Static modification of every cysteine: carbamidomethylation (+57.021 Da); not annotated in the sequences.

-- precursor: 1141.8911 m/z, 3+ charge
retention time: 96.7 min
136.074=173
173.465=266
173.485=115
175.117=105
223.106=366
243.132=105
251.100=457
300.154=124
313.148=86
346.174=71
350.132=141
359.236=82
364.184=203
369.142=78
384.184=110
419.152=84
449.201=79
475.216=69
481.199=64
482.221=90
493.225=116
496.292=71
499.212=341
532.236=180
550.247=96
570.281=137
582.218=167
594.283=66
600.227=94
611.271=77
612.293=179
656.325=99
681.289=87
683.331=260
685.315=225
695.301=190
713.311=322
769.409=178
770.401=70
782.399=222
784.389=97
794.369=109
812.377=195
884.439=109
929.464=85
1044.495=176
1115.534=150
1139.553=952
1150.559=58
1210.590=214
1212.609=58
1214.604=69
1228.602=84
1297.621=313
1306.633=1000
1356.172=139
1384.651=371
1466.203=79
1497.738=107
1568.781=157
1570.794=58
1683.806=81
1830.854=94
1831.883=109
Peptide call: SYIEGYVPSQADIAVFDALSSAPSADLCHALR [0.99]
Mass error: +1.8 ppm; Cleavages seen: 22 of 31; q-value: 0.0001; From protein: Elongation factor 1-beta (ROHU_015529, A0A498NP09); Neutral mass: 3422.651 Da
Ions assigned:
136.074 → Y immonium
175.117 → y1
223.106 → a2
243.132 → int IE
251.100 → b2
300.154 → int IEG
313.148 → int PSQ
346.174 → b3-H2O
350.132 → int EGY
359.236 → y3
364.184 → b3
384.184 → int PSQA
449.201 → int EGYV
475.216 → b4-H2O
493.225 → b4
496.292 → y4
499.212 → int PSQAD
532.236 → b5-H2O
550.247 → b5
570.281 → y10²⁺
612.293 → int PSQADI
656.325 → y5
685.315 → a6
695.301 → b6-H2O
713.311 → b6
769.409 → y6
794.369 → b7-H2O
812.377 → b7
884.439 → y7
1139.553 → y10
1150.559 → y22²⁺
1210.590 → y11
1214.604 → y23²⁺
1297.621 → y12
1306.633 → y25²⁺
1356.172 → y26²⁺
1384.651 → y13
1466.203 → y28²⁺
1497.738 → y14
1568.781 → y15
1683.806 → y16
1830.854 → y17

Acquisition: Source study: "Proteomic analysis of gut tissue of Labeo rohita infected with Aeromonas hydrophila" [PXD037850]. Sample: Labeo rohita. enzyme=trypsin. How were the spectra acquired? On Orbitrap Fusion, using HCD.